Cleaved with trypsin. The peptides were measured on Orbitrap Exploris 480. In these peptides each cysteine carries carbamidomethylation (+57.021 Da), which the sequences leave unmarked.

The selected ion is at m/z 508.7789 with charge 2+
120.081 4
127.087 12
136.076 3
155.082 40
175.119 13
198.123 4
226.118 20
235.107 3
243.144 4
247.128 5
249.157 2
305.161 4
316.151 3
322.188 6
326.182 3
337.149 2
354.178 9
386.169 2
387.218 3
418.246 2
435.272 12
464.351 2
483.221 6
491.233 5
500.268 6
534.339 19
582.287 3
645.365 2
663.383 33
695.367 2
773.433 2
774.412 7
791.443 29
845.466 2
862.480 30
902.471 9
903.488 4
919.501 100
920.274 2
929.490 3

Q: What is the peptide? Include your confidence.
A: PGAQEVLFR (confidence 0.99)

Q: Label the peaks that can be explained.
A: 120.081 [F immonium] | 127.087 [a2] | 155.082 [b2] | 175.119 [y1] | 198.123 [a3] | 226.118 [b3] | 305.161 [y2-NH3] | 322.188 [y2] | 326.182 [a4] | 337.149 [b4-NH3] | 354.178 [b4] | 386.169 [int. GAQE] | 387.218 [y6-H2O^2] | 418.246 [y3-NH3] | 435.272 [y3] | 483.221 [b5] | 500.268 [precursor-NH3^2] | 534.339 [y4] | 582.287 [b6] | 663.383 [y5] | 695.367 [b7] | 773.433 [y6-H2O] | 774.412 [y6-NH3] | 791.443 [y6] | 862.480 [y7] | 902.471 [y8-NH3] | 919.501 [y8]

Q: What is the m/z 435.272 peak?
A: The ion y3 gives the peak at m/z 435.272; it corresponds to the last 3 residues (LFR), charge 1+.

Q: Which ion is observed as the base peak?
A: m/z 919.501 is identified as y8, representing the last 8 residues (GAQEVLFR), charge 1+.

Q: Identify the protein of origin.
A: Fucose-specific lectin (fleA, Q2UNX8, Aspergillus oryzae), residues 4 to 12.

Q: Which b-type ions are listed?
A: b2, b3, b4, b5, b6 and b7.